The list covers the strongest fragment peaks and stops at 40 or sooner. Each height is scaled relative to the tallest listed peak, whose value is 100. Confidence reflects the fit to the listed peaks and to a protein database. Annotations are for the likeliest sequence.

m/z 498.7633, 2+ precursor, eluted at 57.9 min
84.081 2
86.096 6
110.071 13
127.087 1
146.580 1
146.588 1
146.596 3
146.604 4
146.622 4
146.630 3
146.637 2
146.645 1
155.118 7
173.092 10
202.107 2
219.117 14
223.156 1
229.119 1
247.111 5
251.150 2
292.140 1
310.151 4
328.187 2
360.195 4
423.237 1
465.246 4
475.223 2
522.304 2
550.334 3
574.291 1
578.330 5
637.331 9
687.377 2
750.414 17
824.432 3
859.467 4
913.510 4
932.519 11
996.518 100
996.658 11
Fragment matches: y2 +PG = 173.09 | y3 +H = 310.15 | y4 +L = 423.24 | y5 +V = 522.30 | y6 +D = 637.33 | y7 +I = 750.41 | b2 +M[Oxidation]V = 247.11 | b3 +I = 360.20 | b4 +D = 475.22 | b5 +V = 574.29 | b6 +L = 687.38 | b7 +H = 824.43 | y3-H2O = 292.14 | a2 = 219.12 | parent = 996.52 | internal VID = 328.19 | internal DVLH = 465.25 | Imm-L/I = 86.10 | Imm-H = 110.07
Peptide: M[Oxidation]VIDVLHPG, very high, 99%
Modifications: oxidation on M1
Calculated monoisotopic mass: 995.5110 Da
Matched intensity: 73%
Backbone bonds with an ion: 6 of 8
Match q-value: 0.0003
Protein: Small ribosomal subunit protein eS24 (RPS24, P62847)
Location: 23-31
Taxon: Homo sapiens
Stretches of unproven order: M1-V2, P8-G9

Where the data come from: The biological source of the sample is Homo sapiens. The spectra come from peptides that were not subjected to protease digestion. Mass spectrometer: Orbitrap Fusion.